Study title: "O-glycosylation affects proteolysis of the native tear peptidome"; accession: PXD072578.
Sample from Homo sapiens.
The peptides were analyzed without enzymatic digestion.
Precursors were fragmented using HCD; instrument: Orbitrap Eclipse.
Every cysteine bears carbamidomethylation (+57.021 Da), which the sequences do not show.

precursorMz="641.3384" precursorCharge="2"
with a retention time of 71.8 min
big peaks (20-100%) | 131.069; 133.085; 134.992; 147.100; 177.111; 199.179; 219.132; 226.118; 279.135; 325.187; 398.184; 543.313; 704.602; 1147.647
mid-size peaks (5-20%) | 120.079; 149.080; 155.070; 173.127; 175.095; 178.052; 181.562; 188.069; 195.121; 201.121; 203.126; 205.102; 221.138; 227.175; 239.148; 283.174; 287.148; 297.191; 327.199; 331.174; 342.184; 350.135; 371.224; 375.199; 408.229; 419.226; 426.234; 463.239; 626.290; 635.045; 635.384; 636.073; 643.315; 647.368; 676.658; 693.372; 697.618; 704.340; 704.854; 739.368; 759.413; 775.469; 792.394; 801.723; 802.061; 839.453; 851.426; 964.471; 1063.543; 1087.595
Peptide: LISDFYPGAVTV
ID confidence: fairly confident
Modifications: none
Calculated mass: 1280.6653 Da
Precursor error: -2.3 ppm
Explained intensity: 27%
Cleavages seen: 4 of 11
Residues the ladder does not order: S3-Y6, P7-A9, T11-V12
Explained peaks:
m/z 120.079: imm F
m/z 199.179: a2
m/z 201.121: y2-H2O
m/z 219.132: y2
m/z 226.118: internal-PGA
m/z 227.175: b2
m/z 325.187: internal-PGAV
m/z 350.135: internal-SDF
m/z 371.224: y4-H2O
m/z 426.234: internal-PGAVT
m/z 543.313: y6
m/z 739.368: b6
m/z 964.471: b9
m/z 1063.543: b10